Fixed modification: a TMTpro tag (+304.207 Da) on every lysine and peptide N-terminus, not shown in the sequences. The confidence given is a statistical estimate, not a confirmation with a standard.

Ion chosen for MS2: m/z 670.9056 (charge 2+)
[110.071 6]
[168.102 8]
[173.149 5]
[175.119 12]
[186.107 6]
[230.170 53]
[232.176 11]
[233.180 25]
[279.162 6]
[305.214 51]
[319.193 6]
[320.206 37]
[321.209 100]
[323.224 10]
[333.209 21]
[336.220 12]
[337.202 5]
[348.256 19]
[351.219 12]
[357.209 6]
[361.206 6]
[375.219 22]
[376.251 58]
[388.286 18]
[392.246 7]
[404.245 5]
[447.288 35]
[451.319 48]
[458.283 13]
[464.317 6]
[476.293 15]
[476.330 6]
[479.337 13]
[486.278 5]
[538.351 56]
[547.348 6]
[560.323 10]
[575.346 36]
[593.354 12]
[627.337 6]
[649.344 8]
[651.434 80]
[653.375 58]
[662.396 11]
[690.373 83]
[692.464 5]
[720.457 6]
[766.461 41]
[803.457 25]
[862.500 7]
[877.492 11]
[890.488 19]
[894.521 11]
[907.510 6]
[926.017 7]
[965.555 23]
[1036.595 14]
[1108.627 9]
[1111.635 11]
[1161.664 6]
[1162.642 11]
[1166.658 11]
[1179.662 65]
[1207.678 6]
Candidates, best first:
* AAQN[+0.9840]ISK (prob. 99%)
PTMs: deamidation on N4; Chemical formula: C46[13C]14H103N11[15N]4O18; Error: +0.7 ppm; Bond coverage: 6 of 6; Source protein: Prohibitin-2 (Phb2, O35129); Protein positions: 256-262; Organism: Mus musculus
Peak assignments:
| m/z | ion |
|---|---|
| 451.319 | y1 |
| 538.351 | y2 |
| 651.434 | y3 |
| 766.461 | y4 |
| 894.521 | y5 |
| 965.555 | y6 |
| 376.251 | b1 |
| 447.288 | b2 |
| 575.346 | b3 |
| 690.373 | b4 |
| 803.457 | b5 |
| 890.488 | b6 |
| 375.219 | y4-NH3++ |
| 877.492 | y5-NH3 |
| 348.256 | a1 |
| 547.348 | a3 |
| 862.500 | a6 |
| 662.396 | precursor-NH3++ |
| 305.214 | cleaved tag |

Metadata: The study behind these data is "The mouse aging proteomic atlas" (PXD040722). Source organism: Mus musculus. Conditions of this sample: strain: C57BL/6J; genotype: wild type; mixed in run: ages 6, 15, 24 and 30 months. Protease: trypsin. Analysis was carried out on Orbitrap Fusion Lumos.